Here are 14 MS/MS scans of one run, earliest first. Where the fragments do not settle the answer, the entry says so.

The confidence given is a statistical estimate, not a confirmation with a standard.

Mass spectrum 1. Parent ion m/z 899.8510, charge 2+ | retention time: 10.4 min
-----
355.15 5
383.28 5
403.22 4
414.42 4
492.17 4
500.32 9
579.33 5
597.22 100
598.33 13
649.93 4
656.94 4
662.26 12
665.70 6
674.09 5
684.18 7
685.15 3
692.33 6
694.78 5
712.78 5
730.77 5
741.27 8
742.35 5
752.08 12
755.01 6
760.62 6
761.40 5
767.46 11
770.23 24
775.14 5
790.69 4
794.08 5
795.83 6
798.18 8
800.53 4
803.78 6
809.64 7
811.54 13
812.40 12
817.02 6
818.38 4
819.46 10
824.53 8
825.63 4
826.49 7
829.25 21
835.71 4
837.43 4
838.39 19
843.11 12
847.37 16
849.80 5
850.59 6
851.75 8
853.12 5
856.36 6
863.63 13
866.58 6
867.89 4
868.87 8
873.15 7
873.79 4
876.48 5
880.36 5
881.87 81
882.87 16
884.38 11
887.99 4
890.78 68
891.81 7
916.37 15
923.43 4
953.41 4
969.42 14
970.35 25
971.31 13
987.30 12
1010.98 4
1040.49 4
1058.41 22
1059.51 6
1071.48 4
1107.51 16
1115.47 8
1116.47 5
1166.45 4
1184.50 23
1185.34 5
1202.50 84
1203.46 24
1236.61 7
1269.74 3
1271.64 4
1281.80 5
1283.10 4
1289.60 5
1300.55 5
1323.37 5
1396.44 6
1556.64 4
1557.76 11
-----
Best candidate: GSDTDSEHSAAGSPPC(cam)HS
Chance of being right: 0.99
Mods: carbamidomethylation on C16
Intensity explained: 55%
Order taken from the database: G1-D3, T4-D5
Peak labels:
y5	597.22
b13	1202.50
p-H2O²⁺	890.78
y10	970.35
b13+i	1203.46
y15²⁺	770.23
b13-H2O	1184.50
b11	1058.41
b8	829.25
b17²⁺	847.37
y11	1107.51
b9	916.37
b10-H2O	969.42
y10+i	971.31
y5+i	598.33
b10	987.30
y13²⁺	662.26
y4	500.32
y7	741.27
b12	1115.47
y6	684.18
y12	1236.61
b15	1396.44
b7	692.33
b11+i	1059.51
b12+i	1116.47
y7+i	742.35
b7-H2O	674.09
b13-H2O+i	1185.34
y5-H2O	579.33
y3	403.22
b11-H2O	1040.49
b16	1556.64
y6+i	685.15

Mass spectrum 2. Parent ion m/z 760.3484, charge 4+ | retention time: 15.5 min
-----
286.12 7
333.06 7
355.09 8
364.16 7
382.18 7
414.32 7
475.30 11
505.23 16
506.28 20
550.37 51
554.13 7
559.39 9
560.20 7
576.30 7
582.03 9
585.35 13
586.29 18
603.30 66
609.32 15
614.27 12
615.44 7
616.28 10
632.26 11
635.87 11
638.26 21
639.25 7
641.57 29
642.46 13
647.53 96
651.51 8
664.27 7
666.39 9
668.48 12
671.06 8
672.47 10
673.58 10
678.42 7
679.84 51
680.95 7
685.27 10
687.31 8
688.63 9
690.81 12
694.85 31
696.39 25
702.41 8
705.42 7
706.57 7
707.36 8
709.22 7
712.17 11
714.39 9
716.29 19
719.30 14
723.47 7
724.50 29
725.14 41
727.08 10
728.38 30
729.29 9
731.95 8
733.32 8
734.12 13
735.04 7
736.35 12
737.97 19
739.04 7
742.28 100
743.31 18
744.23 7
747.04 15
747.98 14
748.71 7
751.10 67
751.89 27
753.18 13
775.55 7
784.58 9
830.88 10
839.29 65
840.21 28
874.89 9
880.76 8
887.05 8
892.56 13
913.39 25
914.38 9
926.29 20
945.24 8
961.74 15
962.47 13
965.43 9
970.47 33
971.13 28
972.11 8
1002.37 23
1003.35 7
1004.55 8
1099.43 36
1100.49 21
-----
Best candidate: YVHSSLHRHIISHSGNNPYGC(cam)EEC(cam)GK
Chance of being right: 0.99
Mods: carbamidomethylation on C21 and carbamidomethylation on C24
Intensity explained: 30%
Order taken from the database: Y1-L6, H7-H9, S12-H13, S14-G15, G20-E23, C24-K26
Peak labels:
b17³⁺	647.53
y7	839.29
y9²⁺	550.37
b18³⁺	679.84
y9	1099.43
b17²⁺	970.47
y7+i	840.21
b16²⁺	913.39
y8	1002.37
y9+i	1100.49
y17²⁺ or b17-H2O²⁺	961.74
y13²⁺	736.35
b11²⁺	672.47
b13²⁺	784.58
b9²⁺	559.39
b6	687.31
y3	364.16
y11²⁺	664.27
y8+i	1003.35
b3-H2O	382.18

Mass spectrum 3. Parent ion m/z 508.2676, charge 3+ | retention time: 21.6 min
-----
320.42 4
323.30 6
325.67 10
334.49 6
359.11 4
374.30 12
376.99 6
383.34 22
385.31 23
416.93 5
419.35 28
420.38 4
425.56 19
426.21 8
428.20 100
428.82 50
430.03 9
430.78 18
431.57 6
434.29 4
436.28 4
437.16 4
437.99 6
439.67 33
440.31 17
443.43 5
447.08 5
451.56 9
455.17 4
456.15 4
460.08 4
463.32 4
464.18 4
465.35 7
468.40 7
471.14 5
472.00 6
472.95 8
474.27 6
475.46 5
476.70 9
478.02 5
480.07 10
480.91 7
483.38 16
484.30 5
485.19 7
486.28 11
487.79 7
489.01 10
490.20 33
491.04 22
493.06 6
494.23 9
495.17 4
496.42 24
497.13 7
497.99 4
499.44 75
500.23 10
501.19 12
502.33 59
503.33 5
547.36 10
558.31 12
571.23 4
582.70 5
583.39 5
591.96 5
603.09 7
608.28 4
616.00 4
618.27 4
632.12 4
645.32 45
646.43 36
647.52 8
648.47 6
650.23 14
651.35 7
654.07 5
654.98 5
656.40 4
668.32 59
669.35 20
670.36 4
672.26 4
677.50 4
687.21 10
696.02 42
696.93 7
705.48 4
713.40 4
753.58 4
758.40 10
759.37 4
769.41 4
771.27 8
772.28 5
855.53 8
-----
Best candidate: TQHTSLPLSKAPEN
Chance of being right: 0.99
Mods: none
Intensity explained: 38%
Order taken from the database: T1-L6, P12-E13
Peak labels:
y8²⁺	428.20
p-H2O³⁺	502.33
b6	668.32
y6	645.32
b13²⁺	696.02
b8²⁺	439.67
b7²⁺	383.34
b6+i	669.35
b8-H2O²⁺	430.78
b9²⁺	483.38
b7-H2O²⁺	374.30
y5	558.31
y7	758.40
b10²⁺	547.36
y8	855.53
y7+i	759.37
y3	359.11

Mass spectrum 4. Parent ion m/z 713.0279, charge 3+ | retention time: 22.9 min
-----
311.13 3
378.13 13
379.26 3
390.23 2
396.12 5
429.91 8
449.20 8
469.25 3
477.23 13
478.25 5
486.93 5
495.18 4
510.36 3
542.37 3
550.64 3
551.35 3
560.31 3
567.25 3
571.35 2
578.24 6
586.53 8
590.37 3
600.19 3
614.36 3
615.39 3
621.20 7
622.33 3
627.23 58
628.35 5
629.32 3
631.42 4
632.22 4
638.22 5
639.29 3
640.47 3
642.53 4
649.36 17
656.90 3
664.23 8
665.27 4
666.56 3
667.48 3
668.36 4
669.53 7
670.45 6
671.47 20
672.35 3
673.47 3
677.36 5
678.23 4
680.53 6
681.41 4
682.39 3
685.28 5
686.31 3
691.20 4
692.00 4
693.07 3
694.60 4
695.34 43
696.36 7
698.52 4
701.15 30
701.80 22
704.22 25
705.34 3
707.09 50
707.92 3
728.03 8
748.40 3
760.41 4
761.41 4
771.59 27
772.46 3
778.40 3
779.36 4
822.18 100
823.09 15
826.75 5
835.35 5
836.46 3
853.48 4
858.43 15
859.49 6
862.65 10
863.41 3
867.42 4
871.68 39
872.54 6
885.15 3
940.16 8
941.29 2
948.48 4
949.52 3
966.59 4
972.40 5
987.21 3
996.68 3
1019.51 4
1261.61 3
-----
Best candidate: EEHVTSLGLAQNPENQSRK
Chance of being right: 0.99
Mods: none
Intensity explained: 49%
Order taken from the database: A10-Q11, P13-Q16, S17-K19
Peak labels:
y15²⁺	822.18
y17³⁺	627.23
p-H2O³⁺	707.09
y16²⁺	871.68
y14²⁺	771.59
y12²⁺	671.47
y7	858.43
b3-H2O	378.13
b4-H2O	477.23
y16-H2O²⁺	862.65
y10²⁺	586.53
y17²⁺	940.16
y13²⁺	728.03
y7+i	859.49
b4-H2O+i	478.25
b3	396.12
y8	972.40
b4	495.18
b9	966.59
b8	853.48
b3-H2O+i	379.26
y3	390.23

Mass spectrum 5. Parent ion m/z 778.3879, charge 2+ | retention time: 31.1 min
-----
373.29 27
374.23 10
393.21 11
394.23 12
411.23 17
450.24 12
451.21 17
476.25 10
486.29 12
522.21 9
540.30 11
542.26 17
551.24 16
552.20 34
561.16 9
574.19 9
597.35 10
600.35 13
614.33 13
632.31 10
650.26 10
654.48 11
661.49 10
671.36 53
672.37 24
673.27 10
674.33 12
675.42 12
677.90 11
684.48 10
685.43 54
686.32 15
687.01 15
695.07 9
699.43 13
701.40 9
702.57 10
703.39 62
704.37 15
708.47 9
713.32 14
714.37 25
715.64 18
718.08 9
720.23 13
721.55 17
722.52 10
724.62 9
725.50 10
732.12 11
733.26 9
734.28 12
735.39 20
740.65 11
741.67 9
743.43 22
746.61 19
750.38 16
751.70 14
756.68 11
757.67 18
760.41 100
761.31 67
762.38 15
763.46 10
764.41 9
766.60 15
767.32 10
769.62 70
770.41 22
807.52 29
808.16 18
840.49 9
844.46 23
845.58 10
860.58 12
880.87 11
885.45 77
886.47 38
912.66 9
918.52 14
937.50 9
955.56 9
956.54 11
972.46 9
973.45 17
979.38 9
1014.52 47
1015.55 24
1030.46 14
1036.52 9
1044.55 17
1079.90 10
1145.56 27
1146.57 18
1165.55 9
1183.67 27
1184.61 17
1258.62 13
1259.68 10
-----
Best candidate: PAELMEPSQSLPEK
Chance of being right: 0.99
Mods: none
Intensity explained: 31%
Order taken from the database: P1-E3, P7-S8, Q9-S10, P12-K14
Peak labels:
y8	885.45
p-H2O²⁺	769.62
b6	671.36
y9	1014.52
y8+i	886.47
b11	1183.67
y3	373.29
y10	1145.56
y9+i	1015.55
b6+i	672.37
y10+i	1146.57
b11+i	1184.61
b5	542.26
b4	411.23
b7-H2O	750.38
y11	1258.62
y4	486.29
b4-H2O	393.21
y11+i	1259.68
y6	701.40
b11-H2O	1165.55

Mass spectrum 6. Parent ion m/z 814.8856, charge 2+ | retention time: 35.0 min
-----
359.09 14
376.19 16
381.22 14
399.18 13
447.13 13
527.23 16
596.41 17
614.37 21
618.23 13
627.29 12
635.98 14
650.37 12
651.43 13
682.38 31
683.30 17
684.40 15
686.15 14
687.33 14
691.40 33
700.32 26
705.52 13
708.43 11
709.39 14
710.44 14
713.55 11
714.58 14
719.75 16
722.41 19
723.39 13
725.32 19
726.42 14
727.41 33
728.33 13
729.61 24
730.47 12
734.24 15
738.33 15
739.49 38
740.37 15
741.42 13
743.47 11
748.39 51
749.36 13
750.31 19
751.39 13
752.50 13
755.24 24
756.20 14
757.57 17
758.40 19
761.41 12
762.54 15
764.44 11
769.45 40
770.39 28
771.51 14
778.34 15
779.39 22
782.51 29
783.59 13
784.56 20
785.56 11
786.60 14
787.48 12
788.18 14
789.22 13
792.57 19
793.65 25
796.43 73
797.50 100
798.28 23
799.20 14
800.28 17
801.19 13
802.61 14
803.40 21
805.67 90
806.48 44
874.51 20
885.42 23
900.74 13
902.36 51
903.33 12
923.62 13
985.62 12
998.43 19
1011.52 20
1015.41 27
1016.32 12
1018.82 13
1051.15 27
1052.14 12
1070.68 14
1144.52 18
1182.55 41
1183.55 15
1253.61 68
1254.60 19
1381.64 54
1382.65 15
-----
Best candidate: AISAAAEIFHGNAQND
Chance of being right: 0.99
Mods: none
Intensity explained: 36%
Order taken from the database: I2-A6, G11-N12
Peak labels:
p-H2O²⁺	805.67
b13	1253.61
b14	1381.64
b15²⁺	748.39
y8	902.36
b12	1182.55
b14²⁺	691.40
b8	727.41
y9	1015.41
y7	755.24
y15²⁺	779.39
b7	614.37
b9	874.51
b10	1011.52
b13+i	1254.60
y9-NH3	998.43
y10	1144.52
y3	376.19
b12+i	1183.55
b14+i	1382.65
b8-H2O	709.39
y7+i	756.20
y3-NH3	359.09
y6	618.23
b8+i	728.33
y4	447.13
y8+i	903.33
y9+i	1016.32

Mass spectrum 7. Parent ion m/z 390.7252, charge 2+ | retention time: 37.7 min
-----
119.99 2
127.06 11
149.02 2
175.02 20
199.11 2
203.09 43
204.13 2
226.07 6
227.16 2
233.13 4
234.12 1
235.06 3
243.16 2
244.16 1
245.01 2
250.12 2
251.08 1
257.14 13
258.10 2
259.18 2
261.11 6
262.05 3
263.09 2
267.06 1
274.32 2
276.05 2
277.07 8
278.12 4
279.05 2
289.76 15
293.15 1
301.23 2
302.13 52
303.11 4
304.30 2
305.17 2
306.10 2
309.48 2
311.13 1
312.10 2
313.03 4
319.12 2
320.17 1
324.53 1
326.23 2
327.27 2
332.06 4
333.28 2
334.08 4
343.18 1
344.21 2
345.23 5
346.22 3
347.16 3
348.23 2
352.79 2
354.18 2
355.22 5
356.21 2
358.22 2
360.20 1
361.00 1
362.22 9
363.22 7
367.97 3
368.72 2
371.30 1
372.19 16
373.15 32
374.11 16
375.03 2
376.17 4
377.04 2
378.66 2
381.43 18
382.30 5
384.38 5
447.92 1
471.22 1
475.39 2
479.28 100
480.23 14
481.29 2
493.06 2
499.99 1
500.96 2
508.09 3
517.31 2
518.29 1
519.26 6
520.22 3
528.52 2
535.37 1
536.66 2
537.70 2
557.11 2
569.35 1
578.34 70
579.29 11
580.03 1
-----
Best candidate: AMVPLLH
Chance of being right: 0.95
Mods: none
Intensity explained: 50%
Order taken from the database: A1-M2, P4-H7
Peak labels:
y4	479.28
y5	578.34
b3	302.13
b2	203.09
a2	175.02
y5²⁺	289.76
y4+i	480.23
y5+i	579.29

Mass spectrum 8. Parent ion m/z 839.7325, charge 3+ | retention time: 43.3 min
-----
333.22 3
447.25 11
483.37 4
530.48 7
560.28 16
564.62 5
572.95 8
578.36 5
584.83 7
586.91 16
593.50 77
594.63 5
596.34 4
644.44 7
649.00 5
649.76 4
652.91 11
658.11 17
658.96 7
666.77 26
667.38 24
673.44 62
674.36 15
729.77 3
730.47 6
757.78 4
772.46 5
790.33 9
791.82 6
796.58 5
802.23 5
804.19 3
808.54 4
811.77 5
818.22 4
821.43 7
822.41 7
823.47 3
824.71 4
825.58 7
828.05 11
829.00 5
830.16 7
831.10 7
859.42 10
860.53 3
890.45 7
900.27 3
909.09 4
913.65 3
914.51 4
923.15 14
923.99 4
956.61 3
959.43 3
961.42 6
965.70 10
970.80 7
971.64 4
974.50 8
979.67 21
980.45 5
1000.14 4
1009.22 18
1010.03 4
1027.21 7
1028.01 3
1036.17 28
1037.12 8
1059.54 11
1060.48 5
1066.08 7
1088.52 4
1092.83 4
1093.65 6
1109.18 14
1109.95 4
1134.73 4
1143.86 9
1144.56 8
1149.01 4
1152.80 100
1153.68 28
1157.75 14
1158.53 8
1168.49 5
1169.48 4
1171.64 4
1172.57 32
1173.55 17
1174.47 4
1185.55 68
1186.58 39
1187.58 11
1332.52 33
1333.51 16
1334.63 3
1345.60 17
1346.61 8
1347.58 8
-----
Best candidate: NVSSLSGHNYLC(cam)PNDWLLNEGK
Chance of being right: 0.99
Mods: carbamidomethylation on C12
Intensity explained: 62%
Order taken from the database: N1-V2, S4-L5, G7-Y10, G21-K22
Peak labels:
y20²⁺	1152.80
y10²⁺	593.50
y10	1185.55
y6 or y11²⁺	673.44
y10+i	1186.58
b12	1332.52
b11	1172.57
b18²⁺	1036.17
b12²⁺	666.77
b17²⁺	979.67
y17²⁺	1009.22
b11+i	1173.55
y11	1345.60
b11²⁺	586.91
y5	560.28
b12+i	1333.51
b20²⁺	1157.75
y19²⁺	1109.18
b16²⁺	923.15
y4	447.25
b10	1059.54
y16²⁺	965.70
y7	859.42
y11+i	1346.61
y8	974.50
b14²⁺	772.46
y10-NH3	1168.49
b10+i	1060.48
y9	1088.52
y10-NH3+i	1169.48
y3	333.22
y7+i	860.53

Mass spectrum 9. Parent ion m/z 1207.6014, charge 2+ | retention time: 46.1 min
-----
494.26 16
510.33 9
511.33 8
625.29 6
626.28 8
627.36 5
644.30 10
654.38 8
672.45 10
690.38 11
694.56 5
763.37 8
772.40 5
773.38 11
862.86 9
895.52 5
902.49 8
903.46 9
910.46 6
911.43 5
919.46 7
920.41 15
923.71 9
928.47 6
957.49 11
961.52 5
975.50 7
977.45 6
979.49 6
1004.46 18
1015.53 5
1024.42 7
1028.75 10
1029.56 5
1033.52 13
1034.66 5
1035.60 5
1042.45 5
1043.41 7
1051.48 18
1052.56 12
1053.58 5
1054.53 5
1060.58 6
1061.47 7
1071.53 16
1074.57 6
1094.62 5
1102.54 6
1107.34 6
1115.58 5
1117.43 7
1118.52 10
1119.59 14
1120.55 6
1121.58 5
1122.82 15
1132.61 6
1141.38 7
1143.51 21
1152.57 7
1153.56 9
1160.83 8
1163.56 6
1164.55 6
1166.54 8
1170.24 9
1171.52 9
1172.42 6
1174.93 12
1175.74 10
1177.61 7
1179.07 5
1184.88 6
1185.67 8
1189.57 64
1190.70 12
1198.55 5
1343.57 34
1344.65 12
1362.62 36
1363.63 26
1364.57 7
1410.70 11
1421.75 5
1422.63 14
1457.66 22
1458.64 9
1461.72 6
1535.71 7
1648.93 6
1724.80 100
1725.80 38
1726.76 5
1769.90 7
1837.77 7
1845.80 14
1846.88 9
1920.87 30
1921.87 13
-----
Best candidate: AVASTFIPGLNPQNPHYIPGYTG
Chance of being right: 0.90
Mods: none
Intensity explained: 38%
Order taken from the database: A1-V2, A3-F6, P8-L10, P12-Q13, P15-I18, P19-Y21
Peak labels:
y16	1724.80
y16+i	1725.80
y12	1343.57
b18	1920.87
y13	1457.66
y9	1004.46
y5	494.26
b11	1071.53
y21²⁺	1122.82
b21²⁺	1119.59
b18+i	1921.87
y12+i	1344.65
b10	957.49
b7	690.38
b14	1410.70
y10	1118.52
y12²⁺ or b7-H2O	672.45
b22²⁺	1170.24
y13+i	1458.64
y16²⁺	862.86
y17²⁺	919.46
b11-NH3	1054.53
p-H2O²⁺	1198.55

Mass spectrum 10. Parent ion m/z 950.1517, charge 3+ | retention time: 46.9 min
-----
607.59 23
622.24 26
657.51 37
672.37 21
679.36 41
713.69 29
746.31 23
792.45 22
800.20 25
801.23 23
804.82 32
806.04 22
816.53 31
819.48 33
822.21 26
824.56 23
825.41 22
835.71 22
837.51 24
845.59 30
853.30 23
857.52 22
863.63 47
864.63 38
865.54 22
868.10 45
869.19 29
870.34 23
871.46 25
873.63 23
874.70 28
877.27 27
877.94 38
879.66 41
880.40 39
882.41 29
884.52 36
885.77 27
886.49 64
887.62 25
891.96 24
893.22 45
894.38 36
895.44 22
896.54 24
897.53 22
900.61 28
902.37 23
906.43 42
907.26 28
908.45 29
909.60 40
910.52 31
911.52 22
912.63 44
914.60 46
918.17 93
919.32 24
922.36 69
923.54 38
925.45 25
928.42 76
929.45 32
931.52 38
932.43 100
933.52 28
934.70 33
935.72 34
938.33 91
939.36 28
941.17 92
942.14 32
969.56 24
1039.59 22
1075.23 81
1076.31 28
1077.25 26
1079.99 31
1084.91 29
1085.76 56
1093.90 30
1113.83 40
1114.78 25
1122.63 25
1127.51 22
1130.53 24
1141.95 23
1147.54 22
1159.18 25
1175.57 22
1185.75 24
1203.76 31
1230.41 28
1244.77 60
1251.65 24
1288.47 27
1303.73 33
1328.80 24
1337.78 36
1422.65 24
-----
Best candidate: GLGAGHPVPSGGILVLGQDQDSLGGGFSVR picked at isotope +1
Chance of being right: 0.45
Other contenders: GLGAGHPVPSGGILVLGQ(deam)DQDSLGGGFSVR, 0.05; GLGAGHPVPSGGILVLGQDQ(deam)DSLGGGFSVR, 0.05; other, 0.45
Peak labels for the leading candidate:
b19²⁺	863.63
y7	679.36
y9	879.66
b24²⁺	1113.83
y22²⁺	1079.99
b16²⁺	713.69
y17²⁺	874.70
y6	622.24
y11	1122.63
y14	1422.65
b12-H2O	969.56
b14²⁺	607.59
y8	792.45

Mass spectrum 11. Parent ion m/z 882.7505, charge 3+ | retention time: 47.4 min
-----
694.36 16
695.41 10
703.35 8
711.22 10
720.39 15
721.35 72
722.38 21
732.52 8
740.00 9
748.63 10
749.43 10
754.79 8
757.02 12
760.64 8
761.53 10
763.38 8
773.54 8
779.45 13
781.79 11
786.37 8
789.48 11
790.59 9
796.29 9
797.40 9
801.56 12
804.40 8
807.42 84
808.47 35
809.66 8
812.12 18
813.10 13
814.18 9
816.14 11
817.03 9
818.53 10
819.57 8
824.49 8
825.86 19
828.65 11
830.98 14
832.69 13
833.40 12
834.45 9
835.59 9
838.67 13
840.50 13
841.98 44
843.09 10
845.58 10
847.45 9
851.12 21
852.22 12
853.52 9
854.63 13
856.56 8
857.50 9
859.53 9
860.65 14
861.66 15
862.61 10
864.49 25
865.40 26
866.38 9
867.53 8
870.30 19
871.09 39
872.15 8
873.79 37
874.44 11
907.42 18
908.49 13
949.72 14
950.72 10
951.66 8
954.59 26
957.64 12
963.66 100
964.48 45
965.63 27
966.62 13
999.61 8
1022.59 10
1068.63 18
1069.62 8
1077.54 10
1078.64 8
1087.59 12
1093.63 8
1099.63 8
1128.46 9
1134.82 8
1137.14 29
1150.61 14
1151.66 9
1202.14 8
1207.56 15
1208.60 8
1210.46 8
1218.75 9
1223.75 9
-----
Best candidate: DTEGPRQGDLEAGLGWGWPLHPGSN
Chance of being right: 0.90
Mods: none
Intensity explained: 31%
Order taken from the database: D1-L10, E11-L14, P19-L20, P22-N25
Peak labels:
b18²⁺	963.66
y7	721.35
y9	964.48
b16²⁺	841.98
b21²⁺	1137.14
y9+i	965.63
y7+i	722.38
b20²⁺	1068.63
y8	907.42
y11	1207.56
b14²⁺	720.39
y10	1150.61
y8+i	908.49
y15²⁺	789.48
y10+i	1151.66
y11+i	1208.60
y7-H2O	703.35

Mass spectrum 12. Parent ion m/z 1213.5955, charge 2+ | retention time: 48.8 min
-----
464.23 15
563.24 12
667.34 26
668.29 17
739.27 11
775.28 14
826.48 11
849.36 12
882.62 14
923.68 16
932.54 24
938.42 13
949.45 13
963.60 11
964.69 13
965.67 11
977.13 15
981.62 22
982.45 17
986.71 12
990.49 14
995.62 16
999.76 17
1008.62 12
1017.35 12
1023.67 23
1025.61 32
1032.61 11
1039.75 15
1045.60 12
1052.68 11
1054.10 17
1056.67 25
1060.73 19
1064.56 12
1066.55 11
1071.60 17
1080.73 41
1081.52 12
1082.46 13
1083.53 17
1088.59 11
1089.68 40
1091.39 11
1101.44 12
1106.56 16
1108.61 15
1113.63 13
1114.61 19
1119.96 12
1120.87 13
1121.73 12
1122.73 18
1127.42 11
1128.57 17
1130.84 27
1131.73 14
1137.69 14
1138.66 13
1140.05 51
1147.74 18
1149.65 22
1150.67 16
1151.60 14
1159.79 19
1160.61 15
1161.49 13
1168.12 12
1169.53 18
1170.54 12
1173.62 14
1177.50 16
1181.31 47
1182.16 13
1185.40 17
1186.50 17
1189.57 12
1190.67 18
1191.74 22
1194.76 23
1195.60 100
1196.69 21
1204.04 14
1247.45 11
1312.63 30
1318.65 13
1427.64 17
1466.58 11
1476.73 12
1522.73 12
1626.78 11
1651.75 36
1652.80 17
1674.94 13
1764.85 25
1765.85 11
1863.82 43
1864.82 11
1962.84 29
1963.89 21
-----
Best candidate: SSNPYLLSHPSEPLELVVSGATE
Chance of being right: 0.90
Mods: none
Intensity explained: 23%
Order taken from the database: S1-L7, S8-H9, P10-E12, P13-L14, E15-V17, G20-A21
Peak labels:
b22²⁺	1140.05
b17	1863.82
b21-H2O²⁺	1080.73
b21²⁺	1089.68
y16	1651.75
b19²⁺	1025.61
b12	1312.63
y17 or b16	1764.85
y11	1114.61
y14	1427.64
y16+i	1652.80
y5	464.23
y8 or b7	775.28
y6	563.24
b14	1522.73
b17+i	1864.82
y16²⁺ or b15²⁺	826.48

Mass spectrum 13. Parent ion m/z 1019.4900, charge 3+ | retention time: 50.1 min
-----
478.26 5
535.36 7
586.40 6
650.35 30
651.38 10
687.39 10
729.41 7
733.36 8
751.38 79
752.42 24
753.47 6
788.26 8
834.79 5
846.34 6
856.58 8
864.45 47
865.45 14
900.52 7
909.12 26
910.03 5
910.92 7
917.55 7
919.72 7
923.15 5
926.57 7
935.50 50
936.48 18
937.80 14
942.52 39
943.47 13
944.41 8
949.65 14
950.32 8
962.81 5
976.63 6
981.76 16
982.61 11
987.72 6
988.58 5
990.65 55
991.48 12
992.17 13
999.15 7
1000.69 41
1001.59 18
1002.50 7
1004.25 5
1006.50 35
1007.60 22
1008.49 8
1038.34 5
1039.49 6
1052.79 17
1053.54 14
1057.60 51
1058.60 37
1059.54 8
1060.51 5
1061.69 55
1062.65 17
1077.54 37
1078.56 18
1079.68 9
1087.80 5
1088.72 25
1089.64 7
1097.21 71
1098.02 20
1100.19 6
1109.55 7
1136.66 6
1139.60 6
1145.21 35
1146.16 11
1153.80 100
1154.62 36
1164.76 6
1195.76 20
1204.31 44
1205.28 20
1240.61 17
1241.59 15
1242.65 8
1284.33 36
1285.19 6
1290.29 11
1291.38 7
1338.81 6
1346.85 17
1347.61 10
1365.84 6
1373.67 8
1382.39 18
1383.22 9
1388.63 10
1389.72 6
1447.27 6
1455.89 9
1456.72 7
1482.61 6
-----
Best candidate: DLAARAMNVDPSFWNQYAAAITN(deam)GLAM(ox)K
Chance of being right: 0.95
Mods: deamidation on N23 and oxidation on M27
Intensity explained: 61%
Order taken from the database: D1-M7, N8-V9, P11-F13, W14-Q16
Peak labels:
b21²⁺	1153.80
y7	751.38
b20²⁺	1097.21
b19²⁺	1061.69
b17²⁺	990.65
b10	1057.60
y9	935.50
y8	864.45
b22²⁺	1204.31
y18²⁺	1000.69
b9	942.52
y11	1077.54
b10+i	1058.60
y10	1006.50
y6	650.35
b16²⁺	909.12
y7+i	752.42
y10+i	1007.60
b26²⁺	1382.39
y9+i	936.48
y11+i	1078.56
y12	1240.61
b25²⁺	1346.85
y8+i	865.45
b9+i	943.47
b24²⁺	1290.29
b13	1388.63
y6+i	651.38
b27²⁺	1455.89
y5	535.36
b7	729.41
y9-H2O	917.55
b13+i	1389.72
y21²⁺	1164.76
b10-H2O	1039.49
b11-H2O	1136.66
y4	478.26

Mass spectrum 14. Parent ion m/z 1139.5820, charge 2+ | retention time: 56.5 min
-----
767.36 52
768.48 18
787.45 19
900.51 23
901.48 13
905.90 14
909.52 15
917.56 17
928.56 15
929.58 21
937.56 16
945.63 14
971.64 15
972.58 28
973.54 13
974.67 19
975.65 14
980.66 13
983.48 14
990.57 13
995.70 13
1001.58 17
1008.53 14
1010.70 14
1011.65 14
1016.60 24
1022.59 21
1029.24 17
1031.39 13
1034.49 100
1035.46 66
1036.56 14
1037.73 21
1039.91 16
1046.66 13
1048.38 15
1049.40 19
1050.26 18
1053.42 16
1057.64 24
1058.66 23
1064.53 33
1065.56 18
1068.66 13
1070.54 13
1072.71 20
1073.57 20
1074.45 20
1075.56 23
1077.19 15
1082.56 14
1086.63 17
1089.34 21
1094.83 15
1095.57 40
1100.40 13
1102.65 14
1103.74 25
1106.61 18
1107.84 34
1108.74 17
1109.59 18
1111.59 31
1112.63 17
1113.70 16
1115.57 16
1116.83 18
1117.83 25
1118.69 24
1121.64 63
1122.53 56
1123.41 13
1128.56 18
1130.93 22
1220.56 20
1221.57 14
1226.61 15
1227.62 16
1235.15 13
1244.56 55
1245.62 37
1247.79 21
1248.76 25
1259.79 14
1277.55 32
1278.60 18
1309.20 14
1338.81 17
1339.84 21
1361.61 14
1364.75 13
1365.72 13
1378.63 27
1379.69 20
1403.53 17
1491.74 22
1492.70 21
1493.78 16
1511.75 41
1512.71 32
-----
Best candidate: YGDPIQILTGWPGIPTHNIDA
Chance of being right: 0.99
Mods: none
Intensity explained: 31%
Order taken from the database: Y1-I7, P12-I14, P15-A21
Peak labels:
y10	1034.49
y10+i	1035.46
b11	1244.56
y7	767.36
b14	1511.75
b11+i	1245.62
b14+i	1512.71
y12	1277.55
y13	1378.63
b8	900.51
y14	1491.74
y14+i	1492.70
y13+i	1379.69
y11	1220.56
b7	787.45
y7+i	768.48
y12+i	1278.60
b9	1001.58
b11-H2O	1226.61
y11+i	1221.57
b9-H2O	983.48
b8+i	901.48

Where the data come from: Synthetic tryptic peptides representing human proteins were made in pools of about 1,000 peptides and measured by LC-MS/MS. Runs differ by peptide pool and by fragmentation method (HCD, CID, ETD, EThCD), to build a spectral library for deep-learning spectrum prediction. Sample details: run type: standard; material: synthetic tryptic peptide pool. The instrument was Orbitrap Fusion ETD, and the fragmentation method was CID. Expect fragment mass errors of up to 0.5 m/z. Material: synthetic peptides.